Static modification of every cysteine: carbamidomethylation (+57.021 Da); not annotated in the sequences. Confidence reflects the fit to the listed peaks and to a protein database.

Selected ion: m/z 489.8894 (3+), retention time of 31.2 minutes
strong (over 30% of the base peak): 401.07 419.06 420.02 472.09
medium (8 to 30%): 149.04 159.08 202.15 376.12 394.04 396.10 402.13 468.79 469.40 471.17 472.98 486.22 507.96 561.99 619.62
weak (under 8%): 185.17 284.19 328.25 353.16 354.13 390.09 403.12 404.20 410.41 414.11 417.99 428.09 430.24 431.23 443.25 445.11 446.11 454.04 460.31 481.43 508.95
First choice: ETDWVRQEM(+31.99)NK
Match confidence: likely, 80%
Measured neutral mass: 1466.646 Da
Fragment assignments: W immonium at 159.08; b6^2 at 394.04; y6^2 at 419.06; y7^2 at 468.79; y8^2 at 561.99; y9^2 at 619.62

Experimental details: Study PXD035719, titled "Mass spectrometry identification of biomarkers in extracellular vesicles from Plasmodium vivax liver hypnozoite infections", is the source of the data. Experimental condition: material: plasma extracellular vesicles. The proteins had been digested by trypsin. MS instrument: Orbitrap Fusion Lumos | fragmentation: HCD. Fragments were measured at unit resolution, so match them within 0.5 m/z.